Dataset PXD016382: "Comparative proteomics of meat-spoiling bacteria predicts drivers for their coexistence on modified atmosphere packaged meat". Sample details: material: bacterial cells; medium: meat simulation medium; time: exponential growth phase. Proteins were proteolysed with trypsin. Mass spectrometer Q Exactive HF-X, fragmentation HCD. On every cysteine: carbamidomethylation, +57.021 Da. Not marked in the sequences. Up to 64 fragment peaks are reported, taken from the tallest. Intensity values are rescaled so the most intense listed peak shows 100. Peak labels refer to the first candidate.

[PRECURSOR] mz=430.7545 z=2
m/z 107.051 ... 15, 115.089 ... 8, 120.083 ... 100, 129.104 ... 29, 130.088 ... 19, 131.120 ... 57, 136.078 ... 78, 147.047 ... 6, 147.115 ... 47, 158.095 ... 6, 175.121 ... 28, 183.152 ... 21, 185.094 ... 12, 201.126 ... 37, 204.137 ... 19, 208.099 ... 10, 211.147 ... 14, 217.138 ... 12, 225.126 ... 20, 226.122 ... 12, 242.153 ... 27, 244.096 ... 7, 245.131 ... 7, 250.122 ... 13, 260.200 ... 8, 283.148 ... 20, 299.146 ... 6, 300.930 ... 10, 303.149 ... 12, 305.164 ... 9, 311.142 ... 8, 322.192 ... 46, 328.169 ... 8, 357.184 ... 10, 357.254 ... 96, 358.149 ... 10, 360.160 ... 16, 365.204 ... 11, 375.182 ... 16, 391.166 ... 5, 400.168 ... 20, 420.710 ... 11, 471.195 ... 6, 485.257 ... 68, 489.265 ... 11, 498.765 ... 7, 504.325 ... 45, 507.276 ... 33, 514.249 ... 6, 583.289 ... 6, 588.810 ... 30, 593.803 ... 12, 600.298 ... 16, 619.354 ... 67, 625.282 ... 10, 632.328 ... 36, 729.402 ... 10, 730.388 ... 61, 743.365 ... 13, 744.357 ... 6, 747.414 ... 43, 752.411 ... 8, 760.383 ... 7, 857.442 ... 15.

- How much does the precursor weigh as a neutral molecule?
  Neutral mass: 859.494 Da; formula: (m/z − 1.00728) × 2.

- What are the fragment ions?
    120.083 F immonium
  357.254 y3
  619.354 y5
  730.388 y6-17
  147.115 y1
  504.325 y4
  747.414 y6
  129.104 y1-18
  242.153 b2
  225.126 b2-17
  130.088 y1-17
  360.160 internal-DFP
  365.204 y6-18(2+)
  729.402 y6-18
  357.184 b3
  260.200 y2
  391.166 internal-QDF

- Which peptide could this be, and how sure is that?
  LQDFPIK (99%)

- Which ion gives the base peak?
  Peak at m/z 120.083, assigned F immonium: the immonium ion of phenylalanine.